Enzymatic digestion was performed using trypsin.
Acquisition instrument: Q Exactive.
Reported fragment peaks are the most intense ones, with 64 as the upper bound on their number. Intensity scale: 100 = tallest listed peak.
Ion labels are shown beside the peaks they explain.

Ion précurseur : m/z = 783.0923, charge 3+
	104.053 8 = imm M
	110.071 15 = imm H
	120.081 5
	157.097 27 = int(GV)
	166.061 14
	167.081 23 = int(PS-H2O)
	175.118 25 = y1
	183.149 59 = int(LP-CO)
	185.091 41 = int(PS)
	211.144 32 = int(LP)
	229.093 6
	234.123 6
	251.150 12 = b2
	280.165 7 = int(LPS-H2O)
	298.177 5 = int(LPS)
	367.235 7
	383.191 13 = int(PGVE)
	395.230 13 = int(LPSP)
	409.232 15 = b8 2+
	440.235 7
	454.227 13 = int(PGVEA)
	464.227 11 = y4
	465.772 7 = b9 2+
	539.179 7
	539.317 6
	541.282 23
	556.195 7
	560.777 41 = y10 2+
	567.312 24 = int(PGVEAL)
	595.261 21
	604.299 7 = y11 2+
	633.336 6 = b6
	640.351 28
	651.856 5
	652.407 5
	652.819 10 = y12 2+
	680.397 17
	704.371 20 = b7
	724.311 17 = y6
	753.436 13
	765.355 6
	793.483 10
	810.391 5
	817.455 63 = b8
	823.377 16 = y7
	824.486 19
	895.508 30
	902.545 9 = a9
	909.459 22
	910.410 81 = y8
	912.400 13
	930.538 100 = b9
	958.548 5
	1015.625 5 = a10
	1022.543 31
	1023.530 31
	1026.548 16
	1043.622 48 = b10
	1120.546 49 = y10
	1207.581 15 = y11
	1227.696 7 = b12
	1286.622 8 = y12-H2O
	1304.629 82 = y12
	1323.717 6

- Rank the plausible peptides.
  IHPGVEALLLPSPISVEMSAMR
Chance of being right: 0.99

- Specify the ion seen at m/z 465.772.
  The peak at m/z 465.772 is assigned to b9 2+, which represents the first 9 residues (IHPGVEALL), charge 2+.